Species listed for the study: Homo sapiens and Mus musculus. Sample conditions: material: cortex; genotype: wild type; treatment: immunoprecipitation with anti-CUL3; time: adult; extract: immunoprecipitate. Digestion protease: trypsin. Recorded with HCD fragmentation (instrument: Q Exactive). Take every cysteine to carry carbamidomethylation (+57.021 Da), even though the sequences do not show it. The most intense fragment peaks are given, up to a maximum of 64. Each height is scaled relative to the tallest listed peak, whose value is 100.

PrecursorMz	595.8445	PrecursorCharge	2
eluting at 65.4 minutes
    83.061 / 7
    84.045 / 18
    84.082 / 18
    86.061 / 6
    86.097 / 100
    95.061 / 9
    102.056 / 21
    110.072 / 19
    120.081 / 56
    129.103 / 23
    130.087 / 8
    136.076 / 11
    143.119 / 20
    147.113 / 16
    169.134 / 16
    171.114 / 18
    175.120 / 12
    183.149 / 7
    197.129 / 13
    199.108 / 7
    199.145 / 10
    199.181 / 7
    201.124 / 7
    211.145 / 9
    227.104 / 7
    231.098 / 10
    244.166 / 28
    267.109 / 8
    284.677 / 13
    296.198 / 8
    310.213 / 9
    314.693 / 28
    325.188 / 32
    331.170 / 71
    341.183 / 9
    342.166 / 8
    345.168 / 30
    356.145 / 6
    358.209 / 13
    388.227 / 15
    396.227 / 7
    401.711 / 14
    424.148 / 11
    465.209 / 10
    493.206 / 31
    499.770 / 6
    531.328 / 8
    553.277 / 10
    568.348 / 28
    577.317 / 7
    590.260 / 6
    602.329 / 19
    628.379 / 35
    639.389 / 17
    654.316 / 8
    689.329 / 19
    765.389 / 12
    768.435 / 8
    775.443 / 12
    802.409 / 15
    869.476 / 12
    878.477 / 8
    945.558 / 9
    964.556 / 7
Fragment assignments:
86.097,immonium L/I
120.081,immonium F
129.103,y(1)-H2O
602.329,b(5)
84.082,immonium K-NH3
147.113,y(1)
199.145,a(2)
342.166,b(3)
130.087,y(1)-NH3
964.556,y(9)
86.061,a(1)
Best match: [Acetyl]-ALDFIASKGVK - 25%
Measured neutral mass: 1189.674 Da